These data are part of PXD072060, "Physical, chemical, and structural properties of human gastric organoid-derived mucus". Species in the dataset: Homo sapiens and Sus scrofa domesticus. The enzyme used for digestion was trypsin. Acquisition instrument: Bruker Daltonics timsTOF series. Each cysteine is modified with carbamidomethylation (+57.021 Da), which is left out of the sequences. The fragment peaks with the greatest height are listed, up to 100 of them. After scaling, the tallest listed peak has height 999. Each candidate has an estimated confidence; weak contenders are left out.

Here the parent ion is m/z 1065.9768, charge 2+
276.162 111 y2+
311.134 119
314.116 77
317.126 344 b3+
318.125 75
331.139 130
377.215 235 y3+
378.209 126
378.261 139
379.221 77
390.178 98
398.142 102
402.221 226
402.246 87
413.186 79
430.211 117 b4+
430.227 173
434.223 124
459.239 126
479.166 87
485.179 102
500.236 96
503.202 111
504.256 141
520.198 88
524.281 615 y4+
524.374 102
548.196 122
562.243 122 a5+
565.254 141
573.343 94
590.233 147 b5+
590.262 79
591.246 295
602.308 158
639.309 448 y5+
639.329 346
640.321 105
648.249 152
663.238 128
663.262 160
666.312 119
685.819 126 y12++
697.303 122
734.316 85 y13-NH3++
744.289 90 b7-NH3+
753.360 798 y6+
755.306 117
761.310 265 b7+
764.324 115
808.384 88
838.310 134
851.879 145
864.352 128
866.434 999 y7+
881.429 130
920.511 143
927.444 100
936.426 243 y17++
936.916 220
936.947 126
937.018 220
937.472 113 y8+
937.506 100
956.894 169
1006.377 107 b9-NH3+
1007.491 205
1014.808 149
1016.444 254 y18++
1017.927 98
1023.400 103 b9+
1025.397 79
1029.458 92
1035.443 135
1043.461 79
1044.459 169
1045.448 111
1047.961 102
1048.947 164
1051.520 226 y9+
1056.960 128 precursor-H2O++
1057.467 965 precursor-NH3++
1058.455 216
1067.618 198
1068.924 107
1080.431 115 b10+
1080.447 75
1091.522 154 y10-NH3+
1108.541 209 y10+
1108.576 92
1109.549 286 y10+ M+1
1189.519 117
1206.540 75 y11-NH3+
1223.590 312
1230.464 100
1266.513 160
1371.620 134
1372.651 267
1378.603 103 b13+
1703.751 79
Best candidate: VCGLCGNFDGNALNDFTTR
Certainty: 99%
Modifications: only the fixed ones
Molecular formula: C88H135N27O31S2
Calculated mass: 2129.9259 Da
Error: +6.2 ppm
Matched intensity: 44%
Bonds covered: 15 of 18
Precursor neutral mass: 2129.939 Da